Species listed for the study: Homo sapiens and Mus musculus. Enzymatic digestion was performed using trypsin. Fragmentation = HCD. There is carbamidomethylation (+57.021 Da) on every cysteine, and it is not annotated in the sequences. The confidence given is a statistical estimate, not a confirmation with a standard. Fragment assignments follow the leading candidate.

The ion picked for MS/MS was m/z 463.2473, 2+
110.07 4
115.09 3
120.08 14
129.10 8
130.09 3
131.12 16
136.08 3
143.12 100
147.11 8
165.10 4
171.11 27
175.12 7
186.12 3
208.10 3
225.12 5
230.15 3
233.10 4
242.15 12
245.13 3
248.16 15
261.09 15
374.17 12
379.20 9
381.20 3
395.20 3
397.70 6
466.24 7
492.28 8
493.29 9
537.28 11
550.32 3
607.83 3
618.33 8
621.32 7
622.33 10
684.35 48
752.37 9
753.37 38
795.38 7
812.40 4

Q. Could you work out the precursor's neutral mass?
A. First m/z − 1.00728, then × 2: 924.480 Da.

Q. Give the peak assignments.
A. 175.12 -> y1, 395.20 -> y3, 466.24 -> y4, 537.28 -> y5, 684.35 -> y6, 812.40 -> y7, 242.15 -> b2, 795.38 -> y7-NH3, 225.12 -> b2-NH3, 120.08 -> immonium F, 136.08 -> immonium Y

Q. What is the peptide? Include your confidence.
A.
- LQFAAGYR (prob. 0.99)
Probably mixed in: AVMEIMTK/2 at m/z 461.74, with 147.11 -> y1, 171.11 -> b2, 248.16 -> y2, 379.20 -> y3, 492.28 -> y4, 621.32 -> y5, 752.37 -> y6